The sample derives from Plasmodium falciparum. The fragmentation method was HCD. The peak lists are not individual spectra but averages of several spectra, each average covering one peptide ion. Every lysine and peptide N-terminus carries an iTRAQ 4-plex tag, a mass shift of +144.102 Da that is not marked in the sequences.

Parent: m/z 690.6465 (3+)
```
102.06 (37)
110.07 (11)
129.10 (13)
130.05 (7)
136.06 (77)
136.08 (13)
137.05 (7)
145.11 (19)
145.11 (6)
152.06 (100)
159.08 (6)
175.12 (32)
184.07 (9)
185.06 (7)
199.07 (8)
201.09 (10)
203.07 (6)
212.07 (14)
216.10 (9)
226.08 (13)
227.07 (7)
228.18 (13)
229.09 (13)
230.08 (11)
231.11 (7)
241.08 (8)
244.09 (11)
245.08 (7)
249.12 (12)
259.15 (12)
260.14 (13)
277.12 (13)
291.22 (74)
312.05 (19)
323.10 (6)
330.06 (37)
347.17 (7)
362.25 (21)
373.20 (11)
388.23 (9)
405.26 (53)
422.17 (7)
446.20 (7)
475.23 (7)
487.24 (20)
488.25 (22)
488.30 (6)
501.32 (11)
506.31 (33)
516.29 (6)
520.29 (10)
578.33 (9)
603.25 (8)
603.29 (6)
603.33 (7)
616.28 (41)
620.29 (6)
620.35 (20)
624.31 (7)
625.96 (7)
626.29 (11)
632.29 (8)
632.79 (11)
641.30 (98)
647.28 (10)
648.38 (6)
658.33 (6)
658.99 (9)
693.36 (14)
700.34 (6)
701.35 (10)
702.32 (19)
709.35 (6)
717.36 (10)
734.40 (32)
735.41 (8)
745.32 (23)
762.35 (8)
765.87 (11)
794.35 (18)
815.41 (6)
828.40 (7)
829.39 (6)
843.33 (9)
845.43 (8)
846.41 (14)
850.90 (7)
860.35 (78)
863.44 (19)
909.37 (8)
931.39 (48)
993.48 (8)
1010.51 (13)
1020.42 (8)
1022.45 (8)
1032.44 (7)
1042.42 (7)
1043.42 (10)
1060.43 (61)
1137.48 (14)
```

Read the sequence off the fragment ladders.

Precursor: m/z 690.6465; charge: 3+; neutral mass: 2068.918 Da.

y ladder (C-terminus first), start = water + proton (19.018):
y1 291.22: +272.20 = K(+144.10)
y2 405.26: +114.04 = N
y3 506.31: +101.05 = T
y4 620.35: +114.04 = N
y5 734.40: +114.05 = N
y6 863.44: +129.04 = E
y7 1010.51: +147.07 = F
What is left from the last y ion to MH+: 1059.41 = an unread stretch

b-ion series, N-terminus onward, starting at 1.007 (a proton):
b1 259.15: +258.14 = N with the terminal +144.10
b2 373.20: +114.05 = N
b3 487.24: +114.04 = N
b4 616.28: +129.04 = E
b5 745.32: +129.04 = E
b6 860.35: +115.03 = D
b7 931.39: +71.04 = A
b8 1060.43: +129.04 = E

Record: peptide NNNEEDAEFENNTNK, matched; mass 2068.918 Da, calculated.

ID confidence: 99%
Assigned peaks: 102.06: imm. E | 145.11: tag ion | 259.15: b1+ | 291.22: y1+ | 373.20: b2+ | 388.23: y2-NH3+ | 405.26: y2+ | 487.24: b3+ | 488.30: y3-H2O+ | 506.31: y3+ | 603.33: y4-NH3+ | 616.28: b4+ | 620.35: y4+ | 734.40: y5+ | 735.41: y5+ isotope | 745.32: b5+ | 843.33: b6-NH3+ | 845.43: y6-H2O+ | 846.41: y6-NH3+ | 860.35: b6+ | 863.44: y6+ | 931.39: b7+ | 993.48: y7-NH3+ | 1010.51: y7+ | 1032.44: a8+ | 1042.42: b8-H2O+ | 1043.42: b8-NH3+ | 1060.43: b8+